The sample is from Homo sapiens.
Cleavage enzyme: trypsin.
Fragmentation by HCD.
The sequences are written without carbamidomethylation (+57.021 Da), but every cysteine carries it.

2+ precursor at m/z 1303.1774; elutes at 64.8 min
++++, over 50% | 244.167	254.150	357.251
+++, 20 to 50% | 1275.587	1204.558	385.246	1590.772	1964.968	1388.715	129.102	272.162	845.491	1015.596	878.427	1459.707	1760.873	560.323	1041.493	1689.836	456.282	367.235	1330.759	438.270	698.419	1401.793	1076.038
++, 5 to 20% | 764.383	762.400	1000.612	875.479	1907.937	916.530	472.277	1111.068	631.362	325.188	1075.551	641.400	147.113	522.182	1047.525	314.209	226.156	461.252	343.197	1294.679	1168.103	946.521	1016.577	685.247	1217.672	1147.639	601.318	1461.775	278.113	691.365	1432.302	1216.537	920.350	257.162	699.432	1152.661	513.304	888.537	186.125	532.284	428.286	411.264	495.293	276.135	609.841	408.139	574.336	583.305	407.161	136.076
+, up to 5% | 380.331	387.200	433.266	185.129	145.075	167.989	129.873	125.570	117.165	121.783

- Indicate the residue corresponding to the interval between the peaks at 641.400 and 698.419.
  It works out to 57.019, which fits glycine (G) (residue mass 57.021).

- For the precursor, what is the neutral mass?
  2604.340 Da, which is the difference m/z − 1.00728 multiplied by 2.

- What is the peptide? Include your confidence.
  ASLLAGKGFAVMALAYYNYEDLPK
Est. probability: 98%

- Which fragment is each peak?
  - 129.102: y1-H2O
- 136.076: Y immonium
- 147.113: y1
- 185.129: int LA
- 186.125: int GK
- 226.156: y2-H2O
- 244.167: y2
- 254.150: b3-H2O
- 257.162: int AGK
- 272.162: b3
- 276.135: int GFA
- 278.113: int YN
- 314.209: int SLL
- 357.251: y3
- 367.235: b4-H2O
- 385.246: b4
- 408.139: int YED
- 428.286: a5
- 438.270: b5-H2O
- 456.282: b5
- 472.277: y4
- 495.293: b6-H2O
- 513.304: b6
- 522.182: int NYED
- 583.305: y5-H2O
- 601.318: y5
- 641.400: b7
- 698.419: b8
- 764.383: y6
- 845.491: b9
- 878.427: y7
- 888.537: a10
- 916.530: b10
- 1015.596: b11
- 1041.493: y8
- 1075.551: y19++
- 1111.068: y20++
- 1204.558: y9
- 1217.672: b13
- 1275.587: y10
- 1294.679: precursor-NH3++
- 1330.759: b14
- 1401.793: b15
- 1459.707: y12
- 1590.772: y13
- 1689.836: y14
- 1760.873: y15
- 1907.937: y16
- 1964.968: y17

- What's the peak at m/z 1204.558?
  The annotation at m/z 1204.558 is y9, which stands for the last 9 residues (YYNYEDLPK), charge 1+.

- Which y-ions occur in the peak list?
  y1, y2, y3, y4, y5, y6, y7, y8, y9, y10, y12, y13, y14, y15, y16, y17, y19 and y20.